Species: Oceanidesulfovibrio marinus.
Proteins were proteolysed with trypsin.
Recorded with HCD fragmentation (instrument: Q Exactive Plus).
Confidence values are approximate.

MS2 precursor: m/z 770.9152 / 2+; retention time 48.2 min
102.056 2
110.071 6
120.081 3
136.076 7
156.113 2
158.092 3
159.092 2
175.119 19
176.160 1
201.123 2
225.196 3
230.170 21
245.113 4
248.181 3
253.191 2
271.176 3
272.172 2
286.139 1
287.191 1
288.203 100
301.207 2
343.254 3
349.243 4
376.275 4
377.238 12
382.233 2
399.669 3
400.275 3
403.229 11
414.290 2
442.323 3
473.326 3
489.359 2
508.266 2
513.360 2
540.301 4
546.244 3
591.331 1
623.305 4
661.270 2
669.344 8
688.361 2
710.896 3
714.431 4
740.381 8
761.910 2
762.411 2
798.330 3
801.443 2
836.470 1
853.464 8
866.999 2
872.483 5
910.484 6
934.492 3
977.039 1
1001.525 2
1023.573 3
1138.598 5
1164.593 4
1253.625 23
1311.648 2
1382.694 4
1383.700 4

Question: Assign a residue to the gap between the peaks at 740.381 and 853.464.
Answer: Observed 113.083, residue mass 113.084, matched to leucine or isoleucine (L/I).

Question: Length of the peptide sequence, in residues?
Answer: It contains 11 residues.

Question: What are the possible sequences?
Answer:
- (+229.16)-FYEALGIDDIR (99%)

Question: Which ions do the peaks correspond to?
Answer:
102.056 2 immonium E
110.071 6 ?
120.081 3 immonium F
136.076 7 immonium Y
156.113 2 ?
158.092 3 y(1)-NH3
159.092 2 ?
175.119 19 y(1)
176.160 1 ?
201.123 2 ?
225.196 3 ?
230.170 21 whole tag
245.113 4 ?
248.181 3 ?
253.191 2 ?
271.176 3 y(2)-NH3
272.172 2 ?
286.139 1 int. GID
287.191 1 ?
288.203 100 y(2)
301.207 2 ?
343.254 3 ?
349.243 4 a(1)
376.275 4 ?
377.238 12 b(1)
382.233 2 ?
399.669 3 ?
400.275 3 ?
403.229 11 y(3)
414.290 2 ?
442.323 3 ?
473.326 3 ?
489.359 2 ?
508.266 2 ?
513.360 2 ?
540.301 4 b(2)
546.244 3 ?
591.331 1 ?
623.305 4 ?
661.270 2 ?
669.344 8 b(3)
688.361 2 y(6)
710.896 3 ?
714.431 4 ?
740.381 8 b(4)
761.910 2 parent-H2O²⁺
762.411 2 parent-H2O²⁺+i
798.330 3 ?
801.443 2 y(7)
836.470 1 ?
853.464 8 b(5)
866.999 2 ?
872.483 5 y(8)
910.484 6 b(6)
934.492 3 ?
977.039 1 ?
1001.525 2 y(9)
1023.573 3 b(7)
1138.598 5 b(8)
1164.593 4 y(10)
1253.625 23 b(9)
1311.648 2 ?
1382.694 4 ?
1383.700 4 ?

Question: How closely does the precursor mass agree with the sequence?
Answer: The deviation from the calculated m/z of 770.9141 is +1.5 ppm.

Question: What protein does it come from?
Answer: Aminodeoxyfutalosine synthase (mqnE, A0ABX6NH75), residues 6 to 16.

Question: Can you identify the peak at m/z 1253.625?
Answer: The signal at m/z 1253.625 is annotated b(9): the first 9 residues (FYEALGIDD), charge 1+.

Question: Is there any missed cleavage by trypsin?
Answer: No.